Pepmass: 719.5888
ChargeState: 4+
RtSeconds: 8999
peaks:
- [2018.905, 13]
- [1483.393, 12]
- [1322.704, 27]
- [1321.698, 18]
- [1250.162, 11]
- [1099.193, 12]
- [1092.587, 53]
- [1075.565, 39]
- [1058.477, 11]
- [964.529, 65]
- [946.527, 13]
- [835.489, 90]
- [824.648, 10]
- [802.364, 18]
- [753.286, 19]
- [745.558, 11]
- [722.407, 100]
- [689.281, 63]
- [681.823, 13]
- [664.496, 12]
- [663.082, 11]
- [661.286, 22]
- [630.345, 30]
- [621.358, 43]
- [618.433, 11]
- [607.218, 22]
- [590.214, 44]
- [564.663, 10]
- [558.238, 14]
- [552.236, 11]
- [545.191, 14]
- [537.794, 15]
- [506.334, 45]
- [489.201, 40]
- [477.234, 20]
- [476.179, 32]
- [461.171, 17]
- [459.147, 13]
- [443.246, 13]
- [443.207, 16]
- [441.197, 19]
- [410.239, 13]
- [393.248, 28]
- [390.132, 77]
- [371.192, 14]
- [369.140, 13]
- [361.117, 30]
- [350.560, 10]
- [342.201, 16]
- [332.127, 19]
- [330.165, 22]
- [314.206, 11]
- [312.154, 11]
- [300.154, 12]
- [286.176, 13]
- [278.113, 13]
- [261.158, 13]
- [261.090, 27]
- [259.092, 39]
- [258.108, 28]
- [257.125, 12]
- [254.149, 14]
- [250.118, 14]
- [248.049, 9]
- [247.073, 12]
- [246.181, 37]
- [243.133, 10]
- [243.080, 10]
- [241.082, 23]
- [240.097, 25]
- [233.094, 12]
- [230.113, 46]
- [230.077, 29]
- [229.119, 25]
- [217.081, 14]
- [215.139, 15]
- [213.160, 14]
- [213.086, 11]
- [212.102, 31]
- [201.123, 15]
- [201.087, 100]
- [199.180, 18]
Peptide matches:
1. AEMEEVITQMDNYTQQELTDLFVK - high
Modifications: none
Chemical formula: C124H195N29O45S2
Explained intensity: 79%
Bond coverage: 15 of 23
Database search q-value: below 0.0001
Neutral mass: 2874.326 Da
Residues whose order the peaks leave open: A1-E2, T8-Y13, T14-Q15, V23-K24
Marked peaks: b2 (201.087), int. EV-CO (201.123), int. TQ-H2O (212.102), int. VI (213.160), int. IT (215.139), int. TD (217.081), int. EV (229.119), int. DN (230.077), int. TQ (230.113), int. EM-CO (233.094), int. QE-H2O (240.097), int. EE-H2O (241.082), int. EM-H2O (243.080), int. EL (243.133), y2 (246.181), int. MD (247.073), int. NY-CO (250.118), int. QQ (257.125), int. QE (258.108), int. EE (259.092), int. EM (261.090), int. LF (261.158), int. NY (278.113), int. LTD-H2O (312.154), int. VIT (314.206), int. LTD (330.165), b3 (332.127), int. EVI (342.201), int. MDN (361.117), int. QEL (371.192), int. EME (390.132), y3 (393.248), int. EVIT (443.246), b4 (461.171), int. TQMD (476.179), int. TDLF (477.234), int. MEEV (489.201), y4 (506.334), y9-H2O++ (537.794), b5 (590.214), y5 (621.358), a6 (661.286), b6 (689.281), y6 (722.407), b7 (802.364), y7 (835.489), y8-H2O (946.527), y8 (964.529), y9-NH3 (1075.565), y9 (1092.587), y11 (1321.698), y11 isotope (1322.704)

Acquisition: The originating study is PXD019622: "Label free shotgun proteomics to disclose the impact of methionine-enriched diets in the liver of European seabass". Derived from Dicentrarchus labrax. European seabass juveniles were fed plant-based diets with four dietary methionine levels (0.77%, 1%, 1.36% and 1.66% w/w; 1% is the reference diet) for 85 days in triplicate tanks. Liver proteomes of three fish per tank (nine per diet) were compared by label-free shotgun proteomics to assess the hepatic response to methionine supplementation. Enzyme used for proteolysis: trypsin. Note that the instrument was Q Exactive.